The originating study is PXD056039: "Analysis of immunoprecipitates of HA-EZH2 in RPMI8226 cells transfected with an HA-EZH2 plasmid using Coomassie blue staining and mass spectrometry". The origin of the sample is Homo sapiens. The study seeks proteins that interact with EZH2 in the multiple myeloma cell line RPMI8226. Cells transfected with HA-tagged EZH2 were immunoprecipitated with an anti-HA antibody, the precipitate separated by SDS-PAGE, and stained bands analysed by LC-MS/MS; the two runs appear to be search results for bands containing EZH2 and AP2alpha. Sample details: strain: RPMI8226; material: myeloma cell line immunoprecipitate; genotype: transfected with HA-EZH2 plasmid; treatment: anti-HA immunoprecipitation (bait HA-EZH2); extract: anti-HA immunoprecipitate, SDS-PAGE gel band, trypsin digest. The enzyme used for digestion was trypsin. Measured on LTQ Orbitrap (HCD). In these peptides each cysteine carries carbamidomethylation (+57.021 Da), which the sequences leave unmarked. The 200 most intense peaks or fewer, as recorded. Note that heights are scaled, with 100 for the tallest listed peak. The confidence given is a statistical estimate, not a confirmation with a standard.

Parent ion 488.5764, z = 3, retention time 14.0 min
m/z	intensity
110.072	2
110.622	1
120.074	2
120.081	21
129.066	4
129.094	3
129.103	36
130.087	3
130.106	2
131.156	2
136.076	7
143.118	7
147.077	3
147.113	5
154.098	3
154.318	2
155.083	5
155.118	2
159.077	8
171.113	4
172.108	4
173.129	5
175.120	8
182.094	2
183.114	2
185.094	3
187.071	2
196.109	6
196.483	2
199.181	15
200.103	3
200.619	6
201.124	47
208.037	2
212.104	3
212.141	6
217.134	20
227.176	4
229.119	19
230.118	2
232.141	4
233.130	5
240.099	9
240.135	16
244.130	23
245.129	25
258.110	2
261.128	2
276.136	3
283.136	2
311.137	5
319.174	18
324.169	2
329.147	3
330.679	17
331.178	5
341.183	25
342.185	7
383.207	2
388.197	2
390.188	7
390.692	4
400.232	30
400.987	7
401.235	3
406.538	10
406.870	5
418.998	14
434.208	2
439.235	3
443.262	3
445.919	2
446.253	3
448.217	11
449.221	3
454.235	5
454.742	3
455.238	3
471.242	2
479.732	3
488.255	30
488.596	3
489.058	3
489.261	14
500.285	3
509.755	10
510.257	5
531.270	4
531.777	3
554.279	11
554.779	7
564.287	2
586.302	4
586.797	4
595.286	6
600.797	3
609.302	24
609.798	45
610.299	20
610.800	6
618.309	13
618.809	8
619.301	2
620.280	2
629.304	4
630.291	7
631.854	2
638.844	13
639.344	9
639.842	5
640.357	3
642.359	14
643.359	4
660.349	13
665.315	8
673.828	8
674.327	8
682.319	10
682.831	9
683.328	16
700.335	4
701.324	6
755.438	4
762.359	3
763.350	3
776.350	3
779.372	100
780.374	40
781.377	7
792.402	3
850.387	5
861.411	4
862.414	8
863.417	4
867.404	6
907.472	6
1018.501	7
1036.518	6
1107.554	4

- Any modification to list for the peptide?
  Yes, this peptide carries formylation on T5.

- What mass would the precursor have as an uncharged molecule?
  The neutral mass is 1462.707 Da, from (m/z − 1.00728) × 3.

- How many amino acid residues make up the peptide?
  13 residues in total.

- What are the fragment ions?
  175.120,y1
232.141,y2
319.174,y3
448.217,y4
595.286,y5
682.319,y6
779.372,y7
390.188,y7++
907.472,y8
454.235,y8++
1036.518,y9
1107.554,y10
554.279,y10++
618.309,y11++
682.831,y12++
229.119,b2
1018.501,y9-H2O
509.755,y9-H2O++
609.302,y11-H2O++
609.798,y11-NH3++
673.828,y12-H2O++
201.124,a2
172.108,internal QA-CO
185.094,internal PS
200.103,internal QA
240.099,internal EQ-H2O
258.110,internal EQ
311.137,internal EQA-H2O
329.147,internal EQA
120.081,immonium F
390.692,y7++ isotope
449.221,y4 isotope
510.257,y9-H2O++ isotope
554.779,y10++ isotope
610.299,y11-NH3++ isotope
610.800,y11-NH3++ 2nd isotope
618.809,y11++ isotope
674.327,y12-H2O++ isotope
780.374,y7 isotope
781.377,y7 2nd isotope

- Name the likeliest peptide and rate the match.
  VEQAT(fo)KPSFESGR
Posterior probability: 90%

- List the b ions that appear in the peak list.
  b2.

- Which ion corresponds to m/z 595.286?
  Assignment for m/z 595.286: y5, i.e. the last 5 residues (FESGR), charge 1+.

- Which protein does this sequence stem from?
  RNA-binding motif protein, X chromosome (RBMX, P38159), residues 81 to 93.